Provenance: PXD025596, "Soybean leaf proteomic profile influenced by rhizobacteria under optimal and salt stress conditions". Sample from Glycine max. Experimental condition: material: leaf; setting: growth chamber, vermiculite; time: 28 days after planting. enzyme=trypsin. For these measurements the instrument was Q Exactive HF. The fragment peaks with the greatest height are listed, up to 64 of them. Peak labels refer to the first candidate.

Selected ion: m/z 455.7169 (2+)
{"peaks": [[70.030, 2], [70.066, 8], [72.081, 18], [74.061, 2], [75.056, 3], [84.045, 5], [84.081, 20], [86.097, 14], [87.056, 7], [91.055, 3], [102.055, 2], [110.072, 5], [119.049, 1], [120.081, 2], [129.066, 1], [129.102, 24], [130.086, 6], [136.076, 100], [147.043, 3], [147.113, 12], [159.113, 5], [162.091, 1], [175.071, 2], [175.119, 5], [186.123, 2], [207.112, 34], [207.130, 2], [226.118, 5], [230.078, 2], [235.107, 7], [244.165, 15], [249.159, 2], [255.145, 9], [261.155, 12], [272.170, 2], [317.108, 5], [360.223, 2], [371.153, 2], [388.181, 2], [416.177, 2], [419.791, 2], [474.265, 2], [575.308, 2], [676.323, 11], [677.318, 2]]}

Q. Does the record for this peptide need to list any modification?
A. The answer is no.

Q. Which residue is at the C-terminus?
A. Lysine [K].

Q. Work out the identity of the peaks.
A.
mz,ion
147.113,y_1
261.155,y_2
360.223,y_3
474.265,y_4
676.323,y_6
235.107,b_2
129.102,y_1-H2O
130.086,y_1-NH3
207.112,a_2
230.078,DN internal
317.108,SDN internal
416.177,SDNV internal
72.081,imm. V
84.081,imm. K-NH3
87.056,imm. N
136.076,imm. Y

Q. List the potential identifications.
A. YASDNVNK (0.99)

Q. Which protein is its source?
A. GTP binding protein (Q39861), residues 110 to 117; it is shared, with other genes numbering 8.